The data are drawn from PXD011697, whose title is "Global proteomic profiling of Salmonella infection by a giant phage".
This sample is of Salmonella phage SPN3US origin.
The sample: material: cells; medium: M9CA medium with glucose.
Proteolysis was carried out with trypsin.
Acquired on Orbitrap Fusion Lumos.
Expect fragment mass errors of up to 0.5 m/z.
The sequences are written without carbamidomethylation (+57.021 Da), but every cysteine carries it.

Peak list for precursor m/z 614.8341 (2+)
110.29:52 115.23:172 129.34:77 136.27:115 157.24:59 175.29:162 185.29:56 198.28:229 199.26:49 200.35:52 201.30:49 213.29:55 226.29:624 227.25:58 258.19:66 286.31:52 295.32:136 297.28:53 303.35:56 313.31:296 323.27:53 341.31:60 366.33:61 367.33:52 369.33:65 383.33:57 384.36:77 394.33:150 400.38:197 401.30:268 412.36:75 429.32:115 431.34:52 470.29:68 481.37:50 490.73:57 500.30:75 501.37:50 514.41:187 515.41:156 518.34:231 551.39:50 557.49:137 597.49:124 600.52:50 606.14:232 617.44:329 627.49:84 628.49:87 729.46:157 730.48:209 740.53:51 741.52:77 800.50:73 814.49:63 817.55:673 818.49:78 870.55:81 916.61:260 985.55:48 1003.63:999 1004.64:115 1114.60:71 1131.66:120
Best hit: PQSVSIVSQQR, 0.99
Monoisotopic mass: 1227.6571 Da
Precursor mass error: -2.8 ppm
Intensity explained: 67%
Bonds covered: 10 of 10
Order not fixed by the main ion series: none
Fragment matches: 1003.63 is y9, 817.55 is y7, 226.29 is b2, 617.44 is y5, 313.31 is b3, 916.61 is y8, 606.14 is precursor-H2O²⁺, 518.34 is y4, 198.28 is a2, 730.48 is y6, 400.38 is y7-H2O²⁺, 175.29 is y1, 394.33 is b4-H2O, 557.49 is y10-H2O²⁺, 295.32 is b3-H2O, 1131.66 is y10, 1004.64 is y9 iso1, 818.49 is y7 iso1, 384.36 is a4, 500.30 is y4-H2O, 412.36 is b4, 800.50 is y7-NH3, 1114.60 is y10-NH3, 157.24 is y1-H2O, 303.35 is y2, 431.34 is y3, 286.31 is y2-NH3, 481.37 is b5-H2O, 985.55 is y9-H2O